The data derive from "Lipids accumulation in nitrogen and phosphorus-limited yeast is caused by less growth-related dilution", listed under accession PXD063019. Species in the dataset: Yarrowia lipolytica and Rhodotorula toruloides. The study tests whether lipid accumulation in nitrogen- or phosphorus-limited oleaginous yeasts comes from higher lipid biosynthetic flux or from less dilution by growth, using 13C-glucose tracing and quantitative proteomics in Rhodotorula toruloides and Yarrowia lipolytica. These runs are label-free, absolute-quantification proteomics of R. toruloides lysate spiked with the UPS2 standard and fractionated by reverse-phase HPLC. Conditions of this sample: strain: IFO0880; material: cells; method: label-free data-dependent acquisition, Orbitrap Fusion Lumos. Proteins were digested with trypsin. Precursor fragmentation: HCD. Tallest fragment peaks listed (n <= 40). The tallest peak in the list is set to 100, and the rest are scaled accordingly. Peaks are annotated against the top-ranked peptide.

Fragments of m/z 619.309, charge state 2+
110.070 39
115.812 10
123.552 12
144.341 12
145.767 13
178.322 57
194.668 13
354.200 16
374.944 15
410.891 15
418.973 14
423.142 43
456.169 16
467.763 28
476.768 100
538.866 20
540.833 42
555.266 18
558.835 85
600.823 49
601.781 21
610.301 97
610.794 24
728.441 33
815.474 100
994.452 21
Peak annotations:
m/z 728.441: y6
m/z 815.474: y7
m/z 476.768: y8++
m/z 423.142: b3
m/z 994.452: b8
m/z 467.763: y8-H2O++
m/z 610.301: prec-H2O++
m/z 610.794: prec-NH3++
m/z 110.070: immonium H
Shortlist:
1. C(+125.05)GHSSQLRPK, 85%
2. anything else, 15%
PTMs: N-ethylmaleimide on C1
Chemical formula: C51H84N18O16S
Calculated mass: 1236.6033 Da
Intensity explained: 53%
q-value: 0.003
Termini: one end was not made by the enzyme
Order not shown by the fragments: C1-G2, S5-R8, P9-K10